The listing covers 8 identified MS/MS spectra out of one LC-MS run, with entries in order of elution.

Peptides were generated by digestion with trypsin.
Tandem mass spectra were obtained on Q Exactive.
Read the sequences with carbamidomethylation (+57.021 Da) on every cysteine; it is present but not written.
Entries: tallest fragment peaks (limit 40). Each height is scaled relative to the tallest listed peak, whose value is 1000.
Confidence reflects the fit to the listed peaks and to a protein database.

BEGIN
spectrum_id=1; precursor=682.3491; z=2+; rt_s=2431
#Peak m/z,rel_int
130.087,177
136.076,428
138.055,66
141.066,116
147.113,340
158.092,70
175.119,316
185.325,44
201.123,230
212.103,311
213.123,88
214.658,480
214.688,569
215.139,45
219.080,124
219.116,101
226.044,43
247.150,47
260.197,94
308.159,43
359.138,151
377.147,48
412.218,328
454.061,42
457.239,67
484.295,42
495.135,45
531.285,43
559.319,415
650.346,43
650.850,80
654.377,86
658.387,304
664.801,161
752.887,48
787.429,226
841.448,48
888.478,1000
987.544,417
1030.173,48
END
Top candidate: GTAM[Oxidation]VTEVGGGQLK (confidence 99%)
PTMs: oxidation on M4; Matched intensity: 59%; Cleavages seen: 7 of 13; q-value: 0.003
Peak labels: {"147.11": "y1", "260.20": "y2", "559.32": "y6", "658.39": "y7", "787.43": "y8", "888.48": "y9", "987.54": "y10", "377.15": "b4", "130.09": "y1-NH3", "141.07": "b2-H2O", "212.10": "b3-H2O", "359.14": "b4-H2O", "412.22": "b5-CH4SO", "650.35": "p-CH4SO^2+", "201.12": "internal VT", "219.08": "internal AM[Oxidation]"}

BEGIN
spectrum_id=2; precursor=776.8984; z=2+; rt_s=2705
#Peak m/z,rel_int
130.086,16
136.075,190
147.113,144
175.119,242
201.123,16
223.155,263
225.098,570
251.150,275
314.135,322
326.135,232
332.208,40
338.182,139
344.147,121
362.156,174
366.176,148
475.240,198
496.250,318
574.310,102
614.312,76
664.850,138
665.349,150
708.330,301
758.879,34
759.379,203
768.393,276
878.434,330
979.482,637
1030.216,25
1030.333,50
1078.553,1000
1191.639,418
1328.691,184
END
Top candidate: HSHIVTGLPDTYGR (confidence 99%)
PTMs: none; Matched intensity: 83%; Cleavages seen: 8 of 13; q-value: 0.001
Peak labels: {"175.12": "y1", "496.25": "y4", "708.33": "y6", "878.43": "y8", "979.48": "y9", "1078.55": "y10", "1191.64": "y11", "1328.69": "y12", "664.85": "y12^2+", "225.10": "b2", "362.16": "b3", "475.24": "b4", "574.31": "b5", "344.15": "b3-H2O", "201.12": "internal VT", "223.16": "internal HI-CO", "251.15": "internal HI", "314.14": "internal PDT", "338.18": "internal SHI", "136.08": "Y immonium", "665.35": "y12^2+ iso1"}

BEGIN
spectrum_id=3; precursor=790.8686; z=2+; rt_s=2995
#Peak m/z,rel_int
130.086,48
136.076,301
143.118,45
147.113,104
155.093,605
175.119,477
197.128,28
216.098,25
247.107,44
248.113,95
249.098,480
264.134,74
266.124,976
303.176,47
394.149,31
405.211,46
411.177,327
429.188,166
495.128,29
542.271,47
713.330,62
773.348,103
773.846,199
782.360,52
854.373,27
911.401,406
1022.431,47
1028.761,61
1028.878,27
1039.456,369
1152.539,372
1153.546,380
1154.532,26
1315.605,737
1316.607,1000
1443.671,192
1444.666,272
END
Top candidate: HQYLQGSWNYER (confidence 99%)
PTMs: none; Matched intensity: 81%; Cleavages seen: 7 of 11; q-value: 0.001
Peak labels: {"175.12": "y1", "854.37": "y6", "911.40": "y7", "1039.46": "y8", "1152.54": "y9", "1315.61": "y10", "1443.67": "y11", "266.12": "b2", "429.19": "b3", "542.27": "b4", "1022.43": "y8-NH3", "713.33": "y11-H2O^2+", "248.11": "b2-H2O", "249.10": "b2-NH3", "411.18": "b3-H2O", "405.21": "internal QYL", "136.08": "Y immonium", "1153.55": "y9 iso1", "1316.61": "y10 iso1", "1444.67": "y11 iso1"}

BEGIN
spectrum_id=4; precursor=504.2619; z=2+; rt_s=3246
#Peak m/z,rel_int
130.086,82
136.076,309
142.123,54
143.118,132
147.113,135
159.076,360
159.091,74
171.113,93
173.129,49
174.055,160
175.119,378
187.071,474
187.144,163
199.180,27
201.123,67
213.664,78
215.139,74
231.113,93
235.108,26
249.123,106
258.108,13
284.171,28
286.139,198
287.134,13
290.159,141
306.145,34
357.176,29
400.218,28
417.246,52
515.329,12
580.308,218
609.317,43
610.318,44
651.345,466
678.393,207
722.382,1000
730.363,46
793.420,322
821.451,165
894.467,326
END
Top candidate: DAVAAYLER (confidence 99%)
PTMs: none; Matched intensity: 63%; Cleavages seen: 6 of 8; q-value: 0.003
Peak labels: {"175.12": "y1", "417.25": "y3", "580.31": "y4", "651.35": "y5", "722.38": "y6", "821.45": "y7", "187.07": "b2", "286.14": "b3", "357.18": "b4", "287.13": "y2-NH3", "400.22": "y3-NH3", "159.08": "a2", "143.12": "internal AV-CO", "171.11": "internal AV", "235.11": "internal AY", "306.15": "internal AAY", "136.08": "Y immonium"}

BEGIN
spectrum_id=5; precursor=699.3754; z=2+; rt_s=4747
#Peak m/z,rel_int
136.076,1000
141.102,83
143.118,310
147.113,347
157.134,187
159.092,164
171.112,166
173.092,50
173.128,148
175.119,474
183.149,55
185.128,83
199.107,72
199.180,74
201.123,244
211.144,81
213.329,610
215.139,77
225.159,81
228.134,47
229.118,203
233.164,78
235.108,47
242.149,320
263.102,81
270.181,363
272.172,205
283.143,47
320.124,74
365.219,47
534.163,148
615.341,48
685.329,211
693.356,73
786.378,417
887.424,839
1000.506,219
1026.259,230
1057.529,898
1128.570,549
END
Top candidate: VGLAGLTTAEYFR (confidence 99%)
PTMs: none; Matched intensity: 65%; Cleavages seen: 7 of 12; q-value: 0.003
Peak labels: {"175.12": "y1", "685.33": "y5", "786.38": "y6", "887.42": "y7", "1000.51": "y8", "1057.53": "y9", "1128.57": "y10", "270.18": "b3", "143.12": "internal GL-CO", "157.13": "internal LA-CO", "171.11": "internal GL", "173.09": "internal TA", "185.13": "internal LA", "215.14": "internal LT", "242.15": "internal GLA", "136.08": "Y immonium"}

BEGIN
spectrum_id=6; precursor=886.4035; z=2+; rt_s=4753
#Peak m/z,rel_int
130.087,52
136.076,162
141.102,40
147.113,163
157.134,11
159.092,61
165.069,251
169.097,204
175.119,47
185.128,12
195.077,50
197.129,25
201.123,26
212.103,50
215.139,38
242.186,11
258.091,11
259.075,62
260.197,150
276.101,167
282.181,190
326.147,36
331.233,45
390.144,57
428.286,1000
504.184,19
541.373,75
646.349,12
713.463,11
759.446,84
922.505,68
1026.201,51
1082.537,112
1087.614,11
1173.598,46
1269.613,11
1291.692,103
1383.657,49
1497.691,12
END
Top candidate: M[Oxidation]QNGGWCYAM[Oxidation]IPAIK (confidence 99%)
PTMs: oxidation on M1 and oxidation on M10; Matched intensity: 79%; Cleavages seen: 11 of 14; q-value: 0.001
Peak labels: {"147.11": "y1", "260.20": "y2", "331.23": "y3", "428.29": "y4", "541.37": "y5", "759.45": "y7", "922.51": "y8", "1082.54": "y9", "276.10": "b2", "390.14": "b3", "504.18": "b5", "130.09": "y1-NH3", "242.19": "y2-H2O", "212.10": "b2-CH4SO", "258.09": "b2-H2O", "259.08": "b2-NH3", "326.15": "b3-CH4SO", "141.10": "internal PA-CO", "157.13": "internal AI-CO", "169.10": "internal PA", "185.13": "internal AI", "282.18": "internal IPA", "136.08": "Y immonium", "159.09": "W immonium"}

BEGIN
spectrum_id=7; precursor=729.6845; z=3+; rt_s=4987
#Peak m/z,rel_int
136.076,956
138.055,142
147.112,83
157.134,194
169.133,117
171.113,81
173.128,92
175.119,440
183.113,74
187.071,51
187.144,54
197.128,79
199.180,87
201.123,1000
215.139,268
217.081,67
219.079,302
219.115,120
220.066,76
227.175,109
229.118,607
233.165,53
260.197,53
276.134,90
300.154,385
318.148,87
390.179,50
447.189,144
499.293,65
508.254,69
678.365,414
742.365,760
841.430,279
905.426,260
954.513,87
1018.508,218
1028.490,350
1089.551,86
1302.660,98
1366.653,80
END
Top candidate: DIAM[Oxidation]VFQNYALYPHM[Oxidation]SVR (confidence 99%)
PTMs: oxidation on M4 and oxidation on M15; Matched intensity: 74%; Cleavages seen: 10 of 17; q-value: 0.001
Peak labels: {"175.12": "y1", "508.25": "y4", "742.37": "y6", "905.43": "y7", "1018.51": "y8", "1089.55": "y9", "1366.65": "y11", "229.12": "b2", "300.15": "b3", "447.19": "b4", "678.37": "y6-CH4SO", "841.43": "y7-CH4SO", "954.51": "y8-CH4SO", "1302.66": "y11-CH4SO", "201.12": "a2", "219.08": "internal AM[Oxidation]", "276.13": "internal FQ", "318.15": "internal AM[Oxidation]V", "390.18": "internal FQN", "136.08": "Y immonium"}

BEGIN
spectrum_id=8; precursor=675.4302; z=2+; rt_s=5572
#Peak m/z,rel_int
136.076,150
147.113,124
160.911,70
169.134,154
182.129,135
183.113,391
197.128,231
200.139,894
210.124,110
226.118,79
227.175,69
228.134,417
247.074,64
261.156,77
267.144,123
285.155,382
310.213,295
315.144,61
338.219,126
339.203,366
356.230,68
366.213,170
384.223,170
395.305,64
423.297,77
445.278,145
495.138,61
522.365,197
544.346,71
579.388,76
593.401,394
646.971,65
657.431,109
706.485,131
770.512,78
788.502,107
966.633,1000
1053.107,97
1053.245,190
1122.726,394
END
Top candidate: QVGVPVLLVALNK (confidence 99%)
PTMs: none; Matched intensity: 73%; Cleavages seen: 9 of 12; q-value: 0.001
Peak labels: {"147.11": "y1", "261.16": "y2", "445.28": "y4", "544.35": "y5", "657.43": "y6", "770.51": "y7", "966.63": "y9", "1122.73": "y11", "228.13": "b2", "285.16": "b3", "384.22": "b4", "356.23": "y3-H2O", "210.12": "b2-H2O", "267.14": "b3-H2O", "366.21": "b4-H2O", "788.50": "b8-H2O", "200.14": "a2", "169.13": "internal VP-CO", "197.13": "internal VP", "227.18": "internal LL", "310.21": "internal PVL", "423.30": "internal PVLL", "522.37": "internal PVLLV", "593.40": "internal PVLLVA"}